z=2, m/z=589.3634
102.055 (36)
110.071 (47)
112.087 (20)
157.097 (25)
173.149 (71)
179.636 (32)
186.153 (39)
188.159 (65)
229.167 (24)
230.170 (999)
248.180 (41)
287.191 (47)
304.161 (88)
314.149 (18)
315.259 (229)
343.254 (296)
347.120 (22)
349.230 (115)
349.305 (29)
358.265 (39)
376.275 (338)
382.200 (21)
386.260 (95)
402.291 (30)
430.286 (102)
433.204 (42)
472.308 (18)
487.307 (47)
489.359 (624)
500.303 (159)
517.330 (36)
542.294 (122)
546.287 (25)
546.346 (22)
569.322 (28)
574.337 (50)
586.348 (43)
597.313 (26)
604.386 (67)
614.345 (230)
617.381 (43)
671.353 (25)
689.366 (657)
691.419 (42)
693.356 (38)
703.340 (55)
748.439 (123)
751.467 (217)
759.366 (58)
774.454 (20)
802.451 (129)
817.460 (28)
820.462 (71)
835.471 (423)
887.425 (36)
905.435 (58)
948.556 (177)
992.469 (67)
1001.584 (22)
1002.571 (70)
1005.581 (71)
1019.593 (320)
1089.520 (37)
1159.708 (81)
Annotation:
376.275,y(1)
489.359,y(2)
604.386,y(3)
691.419,y(4)
748.439,y(5)
835.471,y(6)
343.254,b(1)
430.286,b(2)
487.307,b(3)
574.337,b(4)
689.366,b(5)
802.451,b(6)
358.265,y(1)-H2O
817.460,y(6)-H2O
671.353,b(5)-H2O
315.259,a(1)
402.291,a(2)
546.346,a(4)
774.454,a(6)
347.120,internal SGSD
230.170,cleaved tag
Peptide call: [TMT6plex]-LSGSDIK[TMT6plex], probability 99%
PTMs: a TMT 6/10/11-plex tag on the N-terminus and a TMT 6/10/11-plex tag on K7; Formula: C46[13C]8H94N10[15N]2O16; Precursor error: +0.2 ppm; Intensity explained: 59%; Bond coverage: 6 of 6; Neutral mass: 1176.712 Da

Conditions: In terms of species, the sample is from Staphylococcus aureus. The sample: tmt mix: ticagrelor doses and temperatures (2D thermal proteome profiling). The protein sample was treated with trypsin for digestion. Spectra from Q Exactive.